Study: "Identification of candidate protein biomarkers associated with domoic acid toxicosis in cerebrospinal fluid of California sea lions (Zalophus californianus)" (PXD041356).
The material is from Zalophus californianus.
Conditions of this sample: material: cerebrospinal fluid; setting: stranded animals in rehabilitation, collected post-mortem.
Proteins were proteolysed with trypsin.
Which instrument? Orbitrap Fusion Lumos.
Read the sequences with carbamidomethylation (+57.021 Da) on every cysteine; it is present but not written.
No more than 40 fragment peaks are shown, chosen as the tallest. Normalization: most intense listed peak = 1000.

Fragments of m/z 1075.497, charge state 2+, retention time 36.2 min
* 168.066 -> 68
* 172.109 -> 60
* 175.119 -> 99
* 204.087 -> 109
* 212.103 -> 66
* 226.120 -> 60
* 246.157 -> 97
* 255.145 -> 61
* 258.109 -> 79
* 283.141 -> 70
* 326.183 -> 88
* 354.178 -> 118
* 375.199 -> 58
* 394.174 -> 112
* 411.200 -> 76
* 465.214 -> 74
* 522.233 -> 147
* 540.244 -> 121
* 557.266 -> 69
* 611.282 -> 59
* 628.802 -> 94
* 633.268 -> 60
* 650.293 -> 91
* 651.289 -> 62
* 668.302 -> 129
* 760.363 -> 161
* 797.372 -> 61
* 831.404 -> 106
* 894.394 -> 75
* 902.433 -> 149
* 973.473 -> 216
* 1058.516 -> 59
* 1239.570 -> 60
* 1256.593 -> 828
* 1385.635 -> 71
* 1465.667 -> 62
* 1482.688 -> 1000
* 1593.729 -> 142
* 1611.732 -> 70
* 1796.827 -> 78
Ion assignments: {"175.119": "y1", "212.103": "b3", "226.120": "int QP", "246.157": "y2", "255.145": "a4", "258.109": "int EQ", "283.141": "b4", "326.183": "a5", "354.178": "b5", "375.199": "y3", "411.200": "b6", "522.233": "b7-H2O", "540.244": "b7", "557.266": "y5-H2O", "628.802": "y14++", "650.293": "b8-H2O", "668.302": "b8", "760.363": "y8", "797.372": "y17-NH3++", "831.404": "y9", "894.394": "b10", "902.433": "y10", "973.473": "y11", "1239.570": "y14-NH3", "1256.593": "y14", "1385.635": "y15", "1465.667": "y16-NH3", "1482.688": "y16", "1593.729": "y17-NH3", "1796.827": "y19"}
Proposed sequence: GPGAAGEQPEPGEAAAGGAAEEAR
ID confidence: firm
Alternatives: none
Modifications: none
Chemical formula: C87H136N28O36
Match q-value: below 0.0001
Precursor neutral mass: 2148.979 Da